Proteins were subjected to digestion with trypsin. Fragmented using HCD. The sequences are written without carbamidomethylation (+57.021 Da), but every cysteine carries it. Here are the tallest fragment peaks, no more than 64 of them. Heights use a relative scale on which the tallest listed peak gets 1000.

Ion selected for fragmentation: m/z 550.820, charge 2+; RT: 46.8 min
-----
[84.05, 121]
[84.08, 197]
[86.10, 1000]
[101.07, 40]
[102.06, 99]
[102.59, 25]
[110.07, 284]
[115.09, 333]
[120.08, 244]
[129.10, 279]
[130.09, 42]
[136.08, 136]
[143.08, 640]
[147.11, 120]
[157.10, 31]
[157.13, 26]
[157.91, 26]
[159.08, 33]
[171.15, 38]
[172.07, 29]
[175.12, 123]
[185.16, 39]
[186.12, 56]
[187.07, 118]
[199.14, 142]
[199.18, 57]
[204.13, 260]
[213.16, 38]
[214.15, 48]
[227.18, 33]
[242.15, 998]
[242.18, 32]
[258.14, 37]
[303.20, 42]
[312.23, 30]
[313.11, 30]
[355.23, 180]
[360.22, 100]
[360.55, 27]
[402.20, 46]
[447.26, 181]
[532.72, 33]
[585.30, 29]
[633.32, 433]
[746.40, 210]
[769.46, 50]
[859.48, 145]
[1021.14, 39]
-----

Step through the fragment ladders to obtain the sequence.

Taking the precursor at m/z 550.820 with its charge of 2+, we get a neutral mass of 1099.625 Da.

From the C-terminus, the y series, with water plus one proton (19.018) as its origin:
y1 147.11: +128.09 = K
y2 204.13: +57.02 = G
y3 303.20: +99.07 = V
y4 360.22: +57.02 = G
y5 447.26: +87.04 = S
y? 633.32: +186.06 = a gap (could be W, or A + D, or E + G, in either order)
y? 746.40: +113.08 = L/I
y? 859.48: +113.08 = L/I
Step from the last y ion to MH+: 241.15 = a gap (could be L/I + Q, in either order)

Series: b; read from: N-terminus; start: a proton (1.007):
b? 143.08: +142.07 = possibly A + A
b? 242.15: +99.07 = V
b? 355.23: +113.08 = L/I

Sequence with mass gaps: <142.07>VLL<186.06>SGVGK. Each L may be isoleucine.

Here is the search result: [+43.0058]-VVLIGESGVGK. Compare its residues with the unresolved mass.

142.07 Da is [+43.0058]-V, whose residues add up to 142.074.
186.06 Da is GE, whose residues add up to 186.064.
Total: 1099.624 Da calculated, 1099.625 Da from the precursor.

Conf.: near certain
Fragment annotation:
  84.05 E-18 immonium
  84.08 K-17 immonium
  86.10 L/I immonium
  102.06 E immonium
  115.09 a1
  129.10 y1-18
  130.09 y1-17
  143.08 b1
  147.11 y1
  157.10 int. GV
  159.08 int. GE-28
  185.16 int. VL-28
  186.12 y2-18
  187.07 int. GE
  199.18 int. LI-28
  204.13 y2
  213.16 int. VL
  214.15 a2
  227.18 int. LI
  242.15 b2
  303.20 y3
  355.23 b3
  360.22 y4
  447.26 y5
  633.32 y7
  746.40 y8
  859.48 y9